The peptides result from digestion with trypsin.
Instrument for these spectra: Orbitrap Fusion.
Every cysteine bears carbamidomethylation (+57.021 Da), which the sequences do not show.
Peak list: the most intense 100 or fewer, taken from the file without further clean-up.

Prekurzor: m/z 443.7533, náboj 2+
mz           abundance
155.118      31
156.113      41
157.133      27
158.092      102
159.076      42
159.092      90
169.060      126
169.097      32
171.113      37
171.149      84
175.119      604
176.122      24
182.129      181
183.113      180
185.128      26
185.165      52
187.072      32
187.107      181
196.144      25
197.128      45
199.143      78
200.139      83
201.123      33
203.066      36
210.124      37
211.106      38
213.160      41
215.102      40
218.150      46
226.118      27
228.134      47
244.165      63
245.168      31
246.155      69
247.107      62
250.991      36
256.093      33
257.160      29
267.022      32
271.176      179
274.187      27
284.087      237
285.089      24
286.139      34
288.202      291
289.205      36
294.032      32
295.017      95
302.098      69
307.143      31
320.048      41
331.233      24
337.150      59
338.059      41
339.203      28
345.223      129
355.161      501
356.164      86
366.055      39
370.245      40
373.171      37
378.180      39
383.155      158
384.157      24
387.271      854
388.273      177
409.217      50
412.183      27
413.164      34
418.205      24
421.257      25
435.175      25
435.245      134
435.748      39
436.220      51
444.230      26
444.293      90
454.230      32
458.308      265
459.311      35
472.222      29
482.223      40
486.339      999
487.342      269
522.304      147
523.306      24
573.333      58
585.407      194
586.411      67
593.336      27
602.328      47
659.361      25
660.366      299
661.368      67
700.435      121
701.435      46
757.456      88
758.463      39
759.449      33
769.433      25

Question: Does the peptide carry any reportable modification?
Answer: No.

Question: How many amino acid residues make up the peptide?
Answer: Number of residues: 8.

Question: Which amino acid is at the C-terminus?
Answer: Arginine, symbol R.

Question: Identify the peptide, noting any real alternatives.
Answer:
1. EGDVVVIR, probability 99%

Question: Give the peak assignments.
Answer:
* 175.12 = y1
* 288.20 = y2
* 387.27 = y3
* 486.34 = y4
* 585.41 = y5
* 700.44 = y6
* 757.46 = y7
* 187.07 = b2
* 302.10 = b3
* 158.09 = y1-NH3
* 271.18 = y2-NH3
* 370.25 = y3-NH3
* 169.06 = b2-H2O
* 284.09 = b3-H2O
* 383.16 = b4-H2O
* 482.22 = b5-H2O
* 159.08 = a2
* 171.15 = VV-CO internal
* 185.17 = VI-CO internal
* 187.11 = DV-CO internal
* 199.14 = VV internal
* 213.16 = VI internal
* 215.10 = DV internal
* 176.12 = y1 isotope
* 285.09 = b3-H2O isotope
* 289.21 = y2 isotope
* 384.16 = b4-H2O isotope
* 388.27 = y3 isotope
* 487.34 = y4 isotope
* 586.41 = y5 isotope
* 701.44 = y6 isotope
* 758.46 = y7 isotope

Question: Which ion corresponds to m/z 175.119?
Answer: The ion at m/z 175.119 is y1, corresponding to the last residue (R), charge 1+.

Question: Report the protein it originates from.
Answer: Dihydroxy-acid dehydratase (ilvD, Q5LN98, Ruegeria pomeroyi), residues 473 to 480.

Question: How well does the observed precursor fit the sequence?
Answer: The mass error is +0.1 ppm, as the calculated m/z is 443.7533.